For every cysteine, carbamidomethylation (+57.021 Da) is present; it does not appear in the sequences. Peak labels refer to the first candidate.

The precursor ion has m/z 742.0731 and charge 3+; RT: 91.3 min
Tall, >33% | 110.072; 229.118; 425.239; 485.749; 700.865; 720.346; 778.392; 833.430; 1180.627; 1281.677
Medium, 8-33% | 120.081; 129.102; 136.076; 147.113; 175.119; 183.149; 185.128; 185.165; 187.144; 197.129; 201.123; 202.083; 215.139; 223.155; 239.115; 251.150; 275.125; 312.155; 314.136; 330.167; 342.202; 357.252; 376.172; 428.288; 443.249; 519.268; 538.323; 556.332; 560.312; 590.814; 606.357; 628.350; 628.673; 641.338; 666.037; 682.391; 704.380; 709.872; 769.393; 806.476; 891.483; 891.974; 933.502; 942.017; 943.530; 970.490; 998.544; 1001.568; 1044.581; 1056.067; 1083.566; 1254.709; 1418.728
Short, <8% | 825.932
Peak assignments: y1 at 175.12 | y5 at 560.31 | y6 at 720.35 | y7 at 833.43 | y8 at 970.49 | y8^2 at 485.75 | y9 at 1083.57 | y10 at 1180.63 | y10^2 at 590.81 | y11 at 1281.68 | y11^2 at 641.34 | y12 at 1418.73 | y12^2 at 709.87 | y13^2 at 778.39 | y15^2 at 891.48 | y16^2 at 942.02 | y17^2 at 998.54 | y17^3 at 666.04 | y18^2 at 1056.07 | y18^3 at 704.38 | b2 at 229.12 | b3 at 342.20 | b4 at 443.25 | b5 at 556.33 | b7 at 806.48 | b8 at 943.53 | b9 at 1044.58 | b11 at 1254.71 | b16^2 at 933.50 | y12-H2O^2 at 700.87 | y13-H2O^2 at 769.39 | y14-H2O^2 at 825.93 | b4-H2O at 425.24 | b5-H2O at 538.32 | a2 at 201.12 | AI internal at 185.13 | IT-CO internal at 187.14 | IT-H2O internal at 197.13 | SN internal at 202.08 | IT internal at 215.14 | LH-CO internal at 223.16 | HT internal at 239.12 | LH internal at 251.15 | HH internal at 275.13 | DIT-H2O internal at 312.16 | DIT internal at 330.17 | HHT internal at 376.17 | imm. H at 110.07
Ranked matches:
- IDITLLHHTPLHICSNAIR [secure, 99%]
Modifications: only the fixed ones | Elemental formula: C98H162N30O27S | Theoretical neutral mass: 2223.1946 Da | Matched intensity: 85% | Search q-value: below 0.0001 | From protein: Flavin-dependent thymidylate synthase (thyX, A0AAI8MPN2) | Location: 9-27 | Observed mass: 2223.197 Da | Order not shown by the fragments: S15-N16, A17-I18

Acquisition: The specimen is from Helicobacter cinaedi CCUG 18818 = ATCC BAA-847. Recorded for this sample: strain: ATCC BAA-847. Protein digestion was performed with trypsin. Note that the instrument was Q Exactive HF.